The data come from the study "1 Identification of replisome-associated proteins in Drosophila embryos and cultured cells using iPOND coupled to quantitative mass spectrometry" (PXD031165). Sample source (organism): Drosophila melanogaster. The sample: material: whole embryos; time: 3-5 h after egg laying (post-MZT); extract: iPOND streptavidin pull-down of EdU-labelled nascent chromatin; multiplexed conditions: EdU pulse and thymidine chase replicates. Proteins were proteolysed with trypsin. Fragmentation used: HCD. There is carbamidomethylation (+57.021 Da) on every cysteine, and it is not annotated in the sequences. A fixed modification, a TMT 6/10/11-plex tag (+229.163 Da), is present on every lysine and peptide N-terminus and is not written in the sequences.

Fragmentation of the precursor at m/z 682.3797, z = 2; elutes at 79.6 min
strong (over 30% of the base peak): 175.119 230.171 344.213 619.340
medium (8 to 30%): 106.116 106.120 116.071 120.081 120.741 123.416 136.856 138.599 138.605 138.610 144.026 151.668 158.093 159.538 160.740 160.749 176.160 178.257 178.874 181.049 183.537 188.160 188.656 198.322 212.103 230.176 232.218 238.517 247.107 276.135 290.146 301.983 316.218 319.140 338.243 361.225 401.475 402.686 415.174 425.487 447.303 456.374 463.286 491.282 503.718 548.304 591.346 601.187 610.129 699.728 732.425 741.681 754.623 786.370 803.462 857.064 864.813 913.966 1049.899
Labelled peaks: 175.12 [y1], 290.15 [y2], 344.21 [b1], 491.28 [b2], 548.30 [b3], 619.34 [b4], 732.43 [b5], 803.46 [b6], 158.09 [y1-NH3], 316.22 [a1], 463.29 [a2], 591.35 [a4], 276.14 [int(FGA)], 120.08 [immonium F], 230.17 [whole tag]
Candidate sequences: {"NFGAIAASLDR": "99%"}
Mods: only the fixed ones
Elemental formula: C57[13C]4H99N16[15N]O18
Error: -0.7 ppm
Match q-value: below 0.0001
Source protein: Smrter, isoform G (Smr, M9PGZ8)
Position in protein: 1027-1037
Neutral mass: 1362.745 Da
Residues the ladder does not order: A7-L9